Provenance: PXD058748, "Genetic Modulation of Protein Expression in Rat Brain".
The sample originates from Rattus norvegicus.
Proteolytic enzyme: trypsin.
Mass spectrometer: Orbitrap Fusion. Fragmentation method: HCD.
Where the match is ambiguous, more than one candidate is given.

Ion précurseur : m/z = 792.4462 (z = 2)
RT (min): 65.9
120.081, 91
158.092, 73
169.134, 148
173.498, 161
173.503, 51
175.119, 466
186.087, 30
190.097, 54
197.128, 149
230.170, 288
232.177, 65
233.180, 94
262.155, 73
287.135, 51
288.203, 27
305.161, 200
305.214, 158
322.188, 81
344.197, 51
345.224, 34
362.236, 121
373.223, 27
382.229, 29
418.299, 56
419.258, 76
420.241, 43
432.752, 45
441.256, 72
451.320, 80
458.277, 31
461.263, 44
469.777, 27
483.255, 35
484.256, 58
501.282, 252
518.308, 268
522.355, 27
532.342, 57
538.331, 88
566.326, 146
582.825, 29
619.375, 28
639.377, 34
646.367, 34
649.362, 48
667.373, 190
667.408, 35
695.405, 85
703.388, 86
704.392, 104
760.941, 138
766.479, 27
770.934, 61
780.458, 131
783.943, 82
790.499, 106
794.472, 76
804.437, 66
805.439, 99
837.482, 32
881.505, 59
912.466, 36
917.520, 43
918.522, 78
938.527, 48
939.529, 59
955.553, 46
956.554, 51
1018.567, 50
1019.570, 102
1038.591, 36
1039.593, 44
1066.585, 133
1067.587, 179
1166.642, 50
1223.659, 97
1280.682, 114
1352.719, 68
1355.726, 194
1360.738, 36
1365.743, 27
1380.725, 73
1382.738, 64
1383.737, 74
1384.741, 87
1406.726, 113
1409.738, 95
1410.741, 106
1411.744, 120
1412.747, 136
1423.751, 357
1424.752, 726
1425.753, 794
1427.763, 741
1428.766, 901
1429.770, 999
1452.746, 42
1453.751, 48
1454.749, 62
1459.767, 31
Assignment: [TMTpro]-GGFTLTGQPVFR
Certainty: 99%
PTMs: a TMTpro tag on the N-terminus; Formula: C67[13C]7H115N17[15N]2O19; Calculated monoisotopic mass: 1582.8792 Da; Mass error: -0.9 ppm; Explained intensity: 25%; Cleavages seen: 10 of 11
Labelled peaks: 175.119 -> y1+, 322.188 -> y2+, 518.308 -> y4+, 646.367 -> y5+, 703.388 -> y6+, 804.437 -> y7+, 917.520 -> y8+, 1018.567 -> y9+, 362.236 -> b1+, 419.258 -> b2+, 566.326 -> b3+, 667.373 -> b4+, 780.458 -> b5+, 881.505 -> b6+, 938.527 -> b7+, 1066.585 -> b8+, 158.092 -> y1-NH3+, 305.161 -> y2-NH3+, 501.282 -> y4-NH3+, 649.362 -> b4-H2O+, 538.331 -> a3+, 639.377 -> a4+, 1038.591 -> a8+, 287.135 -> internal TGQ, 344.197 -> internal PVF, 120.081 -> Imm-F, 305.214 -> whole tag, 1039.593 -> a8+ M+1